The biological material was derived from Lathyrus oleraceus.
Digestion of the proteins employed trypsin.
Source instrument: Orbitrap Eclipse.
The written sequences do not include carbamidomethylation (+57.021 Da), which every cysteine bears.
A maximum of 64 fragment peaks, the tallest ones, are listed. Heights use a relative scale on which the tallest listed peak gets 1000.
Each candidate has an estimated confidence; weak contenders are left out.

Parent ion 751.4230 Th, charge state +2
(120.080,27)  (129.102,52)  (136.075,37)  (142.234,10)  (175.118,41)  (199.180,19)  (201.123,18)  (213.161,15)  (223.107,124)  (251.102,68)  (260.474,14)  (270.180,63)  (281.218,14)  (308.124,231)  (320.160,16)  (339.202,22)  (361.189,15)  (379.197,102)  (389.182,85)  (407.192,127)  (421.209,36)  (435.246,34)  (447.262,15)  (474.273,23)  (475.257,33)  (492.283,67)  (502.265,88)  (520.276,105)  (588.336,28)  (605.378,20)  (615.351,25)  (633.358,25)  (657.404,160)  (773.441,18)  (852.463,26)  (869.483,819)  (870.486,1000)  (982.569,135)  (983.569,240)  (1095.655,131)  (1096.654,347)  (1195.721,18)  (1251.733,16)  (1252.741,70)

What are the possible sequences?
{"SYGVLIPDQGIALR": "99%"}

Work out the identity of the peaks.
136.075,Imm-Y
175.118,y1
213.161,int VL
223.107,a2
251.102,b2
270.180,int GVL
308.124,b3
320.160,int YGV
379.197,a4
389.182,b4-H2O
407.192,b4
435.246,y8^2
492.283,a5
502.265,b5-H2O
520.276,b5
615.351,b6-H2O
633.358,b6
657.404,y6
852.463,y8-NH3
869.483,y8
982.569,y9
1095.655,y10
1251.733,y12

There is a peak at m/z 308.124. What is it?
At m/z 308.124 the ion is b3, which denotes the first 3 residues (SYG), charge 1+.